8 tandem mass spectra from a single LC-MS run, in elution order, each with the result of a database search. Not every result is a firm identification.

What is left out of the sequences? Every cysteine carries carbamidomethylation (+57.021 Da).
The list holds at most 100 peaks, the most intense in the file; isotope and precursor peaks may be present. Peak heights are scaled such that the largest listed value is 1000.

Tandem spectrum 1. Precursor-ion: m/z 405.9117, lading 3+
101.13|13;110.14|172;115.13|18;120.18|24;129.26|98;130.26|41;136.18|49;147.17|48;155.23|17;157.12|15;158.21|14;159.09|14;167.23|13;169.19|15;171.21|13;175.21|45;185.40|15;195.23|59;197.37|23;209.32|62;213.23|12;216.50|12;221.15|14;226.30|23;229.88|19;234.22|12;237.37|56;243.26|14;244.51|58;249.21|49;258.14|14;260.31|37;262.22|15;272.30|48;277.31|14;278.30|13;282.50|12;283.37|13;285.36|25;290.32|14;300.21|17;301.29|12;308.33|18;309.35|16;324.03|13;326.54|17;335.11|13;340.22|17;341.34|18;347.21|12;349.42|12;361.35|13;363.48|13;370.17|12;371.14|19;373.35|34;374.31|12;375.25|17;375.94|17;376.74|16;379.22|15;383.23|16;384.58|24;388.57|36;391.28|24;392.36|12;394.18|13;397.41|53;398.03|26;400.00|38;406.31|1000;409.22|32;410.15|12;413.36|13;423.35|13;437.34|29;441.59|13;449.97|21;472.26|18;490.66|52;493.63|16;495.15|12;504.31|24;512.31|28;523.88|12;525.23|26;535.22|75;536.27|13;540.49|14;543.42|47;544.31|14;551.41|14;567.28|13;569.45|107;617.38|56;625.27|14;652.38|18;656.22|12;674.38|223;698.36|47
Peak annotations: y1 147.17 | y2 260.31 | y9^2 449.97 | b11^2 535.22 | y1-18 129.26
Proposed peptide: KTSGLGSPRAIK isolated at M+1
Match probability: 0.60
Close rivals: LARLRACLSR [0.10]
Precursor neutral mass: 1214.713 Da (M+1 peak)

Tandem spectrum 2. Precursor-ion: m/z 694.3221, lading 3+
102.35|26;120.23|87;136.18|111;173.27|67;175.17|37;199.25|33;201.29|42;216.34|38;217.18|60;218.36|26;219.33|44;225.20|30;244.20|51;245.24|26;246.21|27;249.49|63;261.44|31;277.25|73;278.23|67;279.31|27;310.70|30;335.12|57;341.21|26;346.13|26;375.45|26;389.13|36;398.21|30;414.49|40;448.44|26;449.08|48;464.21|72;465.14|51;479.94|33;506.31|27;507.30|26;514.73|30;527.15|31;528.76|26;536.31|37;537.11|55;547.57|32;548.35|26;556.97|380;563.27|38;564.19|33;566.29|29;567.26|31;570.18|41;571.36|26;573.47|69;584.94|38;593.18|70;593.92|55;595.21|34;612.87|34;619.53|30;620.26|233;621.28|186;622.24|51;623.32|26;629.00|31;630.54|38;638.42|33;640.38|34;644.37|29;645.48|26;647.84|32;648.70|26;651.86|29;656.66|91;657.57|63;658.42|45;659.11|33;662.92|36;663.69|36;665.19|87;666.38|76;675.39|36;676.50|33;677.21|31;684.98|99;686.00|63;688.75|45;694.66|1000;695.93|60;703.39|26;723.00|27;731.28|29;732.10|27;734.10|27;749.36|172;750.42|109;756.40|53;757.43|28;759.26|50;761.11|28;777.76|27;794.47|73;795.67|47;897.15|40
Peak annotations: y1 175.17 | y2 335.12 | y3 464.21 | y4 563.27 | y5 620.26 | y5^2 310.70 | y6 749.36 | b2 225.20 | b5 566.29 | b7 794.47 | b9^2 536.31 | b13^2 759.26 | y6-18 731.28 | b6 or y16^3 665.19 | imm. F 120.23 | imm. Y 136.18 | b7 13C 795.67
Proposed peptide: SHNLNVEYNIFEGVECR isolated at M+1
Match probability: 0.60
Close rivals: SHNLNVEYN(deam)IFEGVECR [0.10]; SHNLN(deam)VEYNIFEGVECR [0.10]; SHN(deam)LNVEYNIFEGVECR [0.05]
Precursor neutral mass: 2079.944 Da (M+1 peak)

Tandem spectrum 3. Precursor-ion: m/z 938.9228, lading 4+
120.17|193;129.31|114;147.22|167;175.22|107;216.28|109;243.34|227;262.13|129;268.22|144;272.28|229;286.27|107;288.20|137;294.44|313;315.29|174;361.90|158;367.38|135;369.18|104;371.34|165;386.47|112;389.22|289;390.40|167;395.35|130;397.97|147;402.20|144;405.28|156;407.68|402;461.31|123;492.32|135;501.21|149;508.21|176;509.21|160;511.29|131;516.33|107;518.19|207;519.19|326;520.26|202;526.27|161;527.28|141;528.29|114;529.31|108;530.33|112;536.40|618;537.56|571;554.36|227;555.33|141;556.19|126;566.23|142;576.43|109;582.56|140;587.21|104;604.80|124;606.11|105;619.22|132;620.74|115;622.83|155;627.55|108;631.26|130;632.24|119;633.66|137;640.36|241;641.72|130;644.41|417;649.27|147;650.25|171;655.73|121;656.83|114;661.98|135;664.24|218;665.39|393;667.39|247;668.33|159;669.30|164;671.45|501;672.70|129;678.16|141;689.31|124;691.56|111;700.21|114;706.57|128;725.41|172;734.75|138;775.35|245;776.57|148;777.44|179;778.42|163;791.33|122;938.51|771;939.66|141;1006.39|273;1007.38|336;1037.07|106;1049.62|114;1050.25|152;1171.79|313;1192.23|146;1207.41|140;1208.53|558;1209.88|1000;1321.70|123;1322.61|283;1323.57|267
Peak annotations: y1 175.22 | y3 369.18 | y4 516.33 | y5 587.21 | y5^2 294.44 | y6 644.41 | y7 775.35 | y12 1322.61 | y12^2 661.98 | y18^2 1006.39 | y18^3 671.45 | y19^2 1050.25 | b6 678.16 | b7 791.33 | b9^2 511.29 | b12^2 706.57 | b4-18 402.20 | imm. F 120.17 | y12 13C 1323.57
Proposed peptide: GFSKEELETCMVNQSPGCPDYSILSFMGAFHGR isolated at M+1
Match probability: 0.75
Close rivals: GFSKEELETCMVN(deam)QSPGCPDYSILSFMGAFHGR [0.10]; GFSKEELETCMVNQ(deam)SPGCPDYSILSFMGAFHGR [0.05]
Precursor neutral mass: 3751.662 Da (M+1 peak)

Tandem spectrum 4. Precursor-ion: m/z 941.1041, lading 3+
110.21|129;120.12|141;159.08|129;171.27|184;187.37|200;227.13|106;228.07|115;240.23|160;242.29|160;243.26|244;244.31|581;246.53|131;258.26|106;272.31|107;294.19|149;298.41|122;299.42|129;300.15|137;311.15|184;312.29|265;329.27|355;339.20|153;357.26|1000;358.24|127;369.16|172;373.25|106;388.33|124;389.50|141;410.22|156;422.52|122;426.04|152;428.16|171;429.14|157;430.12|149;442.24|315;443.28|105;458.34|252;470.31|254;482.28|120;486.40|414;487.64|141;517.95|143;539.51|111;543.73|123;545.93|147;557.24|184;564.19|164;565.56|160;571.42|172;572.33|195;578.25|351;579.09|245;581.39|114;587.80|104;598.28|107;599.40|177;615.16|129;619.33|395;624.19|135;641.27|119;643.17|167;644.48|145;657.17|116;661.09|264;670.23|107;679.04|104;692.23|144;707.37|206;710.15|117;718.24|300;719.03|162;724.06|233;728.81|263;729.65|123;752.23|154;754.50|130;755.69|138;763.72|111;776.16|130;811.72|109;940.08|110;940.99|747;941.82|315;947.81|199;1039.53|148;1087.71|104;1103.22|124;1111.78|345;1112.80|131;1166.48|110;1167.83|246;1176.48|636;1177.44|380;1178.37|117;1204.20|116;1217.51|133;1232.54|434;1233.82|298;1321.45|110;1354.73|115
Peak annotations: y5 578.25 | y6 707.37 | y12^2 718.24 | y13^2 776.16 | y19^2 1111.78 | y20^2 1176.48 | y21^2 1232.54 | b4 357.26 | b5 470.31 | b6 599.40 | y3-17 373.25 | b4-18 339.20 | b6-18 581.39 | a4 329.27 | imm. H 110.21 | imm. F 120.12 | b4 13C 358.24
Proposed peptide: IGGELEEQAVMLDDFSHELESTQSR isolated at M+1
Match probability: 0.70
Close rivals: none in contention
Precursor neutral mass: 2820.290 Da (M+1 peak)

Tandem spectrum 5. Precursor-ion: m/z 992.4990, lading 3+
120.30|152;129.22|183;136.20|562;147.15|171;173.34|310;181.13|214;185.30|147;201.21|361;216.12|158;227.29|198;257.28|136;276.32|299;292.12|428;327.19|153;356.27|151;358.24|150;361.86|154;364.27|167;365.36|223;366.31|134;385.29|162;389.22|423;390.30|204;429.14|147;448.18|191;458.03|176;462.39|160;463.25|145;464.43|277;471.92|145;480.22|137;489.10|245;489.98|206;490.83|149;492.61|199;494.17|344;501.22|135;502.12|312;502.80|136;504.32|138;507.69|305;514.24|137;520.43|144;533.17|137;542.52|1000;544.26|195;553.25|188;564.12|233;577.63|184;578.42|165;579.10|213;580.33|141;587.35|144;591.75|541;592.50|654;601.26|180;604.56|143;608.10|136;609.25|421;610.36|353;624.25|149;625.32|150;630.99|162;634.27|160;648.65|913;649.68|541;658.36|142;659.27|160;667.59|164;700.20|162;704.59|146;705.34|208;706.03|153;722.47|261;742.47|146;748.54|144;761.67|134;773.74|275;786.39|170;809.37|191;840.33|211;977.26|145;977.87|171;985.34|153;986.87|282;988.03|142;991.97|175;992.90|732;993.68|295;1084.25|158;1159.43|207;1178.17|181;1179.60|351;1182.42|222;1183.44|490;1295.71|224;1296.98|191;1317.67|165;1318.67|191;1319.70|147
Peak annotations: y1 147.15 | y3 365.36 | y4 494.17 | y5 609.25 | y6 722.47 | y6^2 361.86 | y7 809.37 | y15^2 840.33 | b3 327.19 | b6 624.25 | b7^2 356.27 | b9^2 464.43 | b11^2 542.52 | b12^2 591.75 | b13 1295.71 | b13^2 648.65 | b23^2 1183.44 | y6-17 or b14^2 705.34
Proposed peptide: LGRPSLSSEVGVIICDISNPASLDEM(ox)AK isolated at M+1
Match probability: 0.65
Close rivals: LGRPSLSSEVGVIICDISN(deam)PASLDEM(ox)AK [0.25]
Precursor neutral mass: 2974.475 Da (M+1 peak)

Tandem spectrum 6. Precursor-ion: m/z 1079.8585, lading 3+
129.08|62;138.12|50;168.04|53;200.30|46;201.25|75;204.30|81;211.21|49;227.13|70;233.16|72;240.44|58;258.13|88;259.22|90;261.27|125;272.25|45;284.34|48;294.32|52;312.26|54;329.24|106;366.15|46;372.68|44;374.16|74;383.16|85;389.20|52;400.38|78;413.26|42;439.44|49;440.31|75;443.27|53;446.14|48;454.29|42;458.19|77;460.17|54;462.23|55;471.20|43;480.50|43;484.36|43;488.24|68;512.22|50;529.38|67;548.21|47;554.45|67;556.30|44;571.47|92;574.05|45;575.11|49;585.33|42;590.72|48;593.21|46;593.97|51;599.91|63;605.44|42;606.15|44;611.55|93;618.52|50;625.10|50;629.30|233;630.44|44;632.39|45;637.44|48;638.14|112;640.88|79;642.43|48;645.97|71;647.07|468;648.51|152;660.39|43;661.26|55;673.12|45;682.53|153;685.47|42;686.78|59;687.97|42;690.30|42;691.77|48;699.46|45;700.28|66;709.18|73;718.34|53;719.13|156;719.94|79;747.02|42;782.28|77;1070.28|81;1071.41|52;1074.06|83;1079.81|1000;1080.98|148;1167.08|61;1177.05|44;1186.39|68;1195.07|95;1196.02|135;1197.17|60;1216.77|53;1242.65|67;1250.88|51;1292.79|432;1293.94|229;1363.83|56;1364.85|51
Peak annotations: y4 488.24 | y5 648.51 | y6 719.13 | y11 1292.79 | y11^2 647.07 | y12 1363.83 | y12^2 682.53 | b2 259.22 | b5 629.30 | y6 13C 719.94 | y11 13C 1293.94 | y12 13C 1364.85
Proposed peptide: EEIKEPESFNAAAQEAEAPYISIACDLIK isolated at M+1
Match probability: 0.55
Close rivals: EEIKEPESFN(deam)AAAQEAEAPYISIACDLIK [0.20]; EEIKEPESFNAAAQ(deam)EAEAPYISIACDLIK [0.10]
Precursor neutral mass: 3236.554 Da (M+1 peak)

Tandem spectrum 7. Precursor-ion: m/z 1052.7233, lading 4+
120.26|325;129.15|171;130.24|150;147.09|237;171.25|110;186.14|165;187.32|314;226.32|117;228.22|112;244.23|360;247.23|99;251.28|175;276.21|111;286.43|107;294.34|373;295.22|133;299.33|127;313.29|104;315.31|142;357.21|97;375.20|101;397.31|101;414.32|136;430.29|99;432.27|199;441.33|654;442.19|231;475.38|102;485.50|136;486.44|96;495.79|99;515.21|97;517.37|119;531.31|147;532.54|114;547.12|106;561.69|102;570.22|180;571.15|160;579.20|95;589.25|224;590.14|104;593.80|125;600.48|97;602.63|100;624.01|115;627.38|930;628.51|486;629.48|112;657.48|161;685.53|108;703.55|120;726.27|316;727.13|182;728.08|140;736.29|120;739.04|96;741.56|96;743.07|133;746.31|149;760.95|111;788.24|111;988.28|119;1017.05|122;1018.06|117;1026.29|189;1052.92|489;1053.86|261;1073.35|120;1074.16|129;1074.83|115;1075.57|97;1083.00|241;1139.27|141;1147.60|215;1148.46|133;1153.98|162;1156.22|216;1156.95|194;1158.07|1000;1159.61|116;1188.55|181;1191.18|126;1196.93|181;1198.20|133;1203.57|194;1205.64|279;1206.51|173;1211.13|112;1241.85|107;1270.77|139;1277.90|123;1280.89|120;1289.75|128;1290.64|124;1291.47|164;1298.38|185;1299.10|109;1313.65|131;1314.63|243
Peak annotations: y1 147.09 | y2 294.34 | y3 441.33 | y4 570.22 | y5 627.38 | y6 726.27 | y12 1313.65 | b5 589.25 | b11 1203.57 | b13^2 703.55 | b19^2 1026.29 | b21^2 1156.22 | b22^2 1205.64 | b24^2 1298.38 | y1-18 129.15 | y2-18 276.21 | imm. F 120.26 | y3 13C 442.19 | b5 13C 590.14 | y5 13C 628.51 | y6 13C 727.13
Proposed peptide: DYGPRPDADSESDNSDNNTIFVQGLGEGVSTDQVGEFFK isolated at M+1
Match probability: 0.35
Close rivals: DYGPRPDADSESDN(deam)SDNNTIFVQGLGEGVSTDQVGEFFK [0.15]; DYGPRPDADSESDNSDN(deam)NTIFVQGLGEGVSTDQVGEFFK [0.10]; DYGPRPDADSESDNSDNN(deam)TIFVQGLGEGVSTDQVGEFFK [0.10]
Precursor neutral mass: 4206.864 Da (M+1 peak)

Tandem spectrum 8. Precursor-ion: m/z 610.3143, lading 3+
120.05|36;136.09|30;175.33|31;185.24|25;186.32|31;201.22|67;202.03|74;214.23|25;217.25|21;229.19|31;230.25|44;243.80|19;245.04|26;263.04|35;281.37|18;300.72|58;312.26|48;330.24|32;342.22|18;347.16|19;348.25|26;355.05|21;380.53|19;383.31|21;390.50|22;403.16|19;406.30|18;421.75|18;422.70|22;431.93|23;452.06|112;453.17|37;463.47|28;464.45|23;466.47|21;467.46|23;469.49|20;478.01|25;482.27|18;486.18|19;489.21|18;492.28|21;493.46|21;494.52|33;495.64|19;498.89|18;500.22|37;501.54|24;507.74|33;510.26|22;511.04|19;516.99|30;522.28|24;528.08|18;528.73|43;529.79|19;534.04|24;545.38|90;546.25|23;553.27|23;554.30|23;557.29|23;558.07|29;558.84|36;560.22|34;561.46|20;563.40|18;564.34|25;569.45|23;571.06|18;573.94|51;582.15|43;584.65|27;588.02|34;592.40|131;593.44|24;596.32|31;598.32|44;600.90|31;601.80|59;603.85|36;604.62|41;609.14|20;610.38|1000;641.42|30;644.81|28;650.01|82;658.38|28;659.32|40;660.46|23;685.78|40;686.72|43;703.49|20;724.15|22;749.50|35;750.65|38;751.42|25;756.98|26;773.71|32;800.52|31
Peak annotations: y1 175.33 | y6 686.72 | y8 800.52 | b4 330.24 | b7 545.38 | b9 659.32 | b19^2 749.50 | b4-18 312.26 | b7 13C 546.25 | b9 13C 660.46
Proposed peptide: NSGAGSAGGGPGGTGGKRAVGR isolated at M+1
Match probability: 0.95
Close rivals: none in contention
Elemental formula: C71H122N30O27 | Precursor neutral mass: 1827.921 Da (M+1 peak)

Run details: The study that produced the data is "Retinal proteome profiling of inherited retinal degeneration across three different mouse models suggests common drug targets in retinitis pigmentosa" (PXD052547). The sample is from Mus musculus. Recorded for this sample: material: retina; genotype: RhoP23H/WT heterozygous; health: retinitis pigmentosa model (autosomal dominant). The digestion used trypsin. Acquired on Orbitrap Fusion Lumos with HCD. Low-resolution MS/MS; allow 0.5 m/z on fragment masses.